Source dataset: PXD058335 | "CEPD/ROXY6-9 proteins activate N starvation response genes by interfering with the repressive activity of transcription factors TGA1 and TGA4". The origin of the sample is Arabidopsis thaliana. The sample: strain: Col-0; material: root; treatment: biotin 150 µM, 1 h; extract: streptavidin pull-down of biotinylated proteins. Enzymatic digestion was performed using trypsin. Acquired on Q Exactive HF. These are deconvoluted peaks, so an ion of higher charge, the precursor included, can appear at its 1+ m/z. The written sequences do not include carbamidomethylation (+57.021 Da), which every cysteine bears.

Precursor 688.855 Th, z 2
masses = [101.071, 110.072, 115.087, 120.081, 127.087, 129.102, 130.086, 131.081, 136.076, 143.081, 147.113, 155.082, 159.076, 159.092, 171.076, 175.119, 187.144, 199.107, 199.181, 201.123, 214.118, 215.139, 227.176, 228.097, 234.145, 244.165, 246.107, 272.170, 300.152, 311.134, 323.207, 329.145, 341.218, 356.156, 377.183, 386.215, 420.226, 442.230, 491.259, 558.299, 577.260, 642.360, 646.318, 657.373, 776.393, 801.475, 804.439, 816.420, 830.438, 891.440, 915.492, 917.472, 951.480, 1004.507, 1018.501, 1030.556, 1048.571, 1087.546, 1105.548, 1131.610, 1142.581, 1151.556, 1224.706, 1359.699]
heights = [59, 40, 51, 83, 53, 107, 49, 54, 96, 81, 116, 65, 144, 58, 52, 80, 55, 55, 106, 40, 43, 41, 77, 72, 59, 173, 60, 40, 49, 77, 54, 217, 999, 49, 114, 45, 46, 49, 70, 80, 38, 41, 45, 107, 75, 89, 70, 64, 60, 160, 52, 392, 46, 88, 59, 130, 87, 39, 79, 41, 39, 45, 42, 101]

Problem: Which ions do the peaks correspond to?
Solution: 120.081 imm. F, 129.102 y1-H2O, 130.086 y1-NH3, 131.081 a2, 147.113 y1, 159.076 b2, 187.144 int. TI-CO, 201.123 int. IS, 215.139 int. TI, 228.097 b3-H2O, 244.165 y2, 246.107 b3, 323.207 y3-H2O, 329.145 b4-H2O, 341.218 y3, 442.230 b5-H2O, 830.438 y7, 917.472 y8, 1030.556 y9, 1131.610 y10

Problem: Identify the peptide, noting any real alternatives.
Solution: TGSTISNDFLPPK
Probability correct: 99%

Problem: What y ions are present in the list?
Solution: y1, y2, y3, y7, y8, y9 and y10.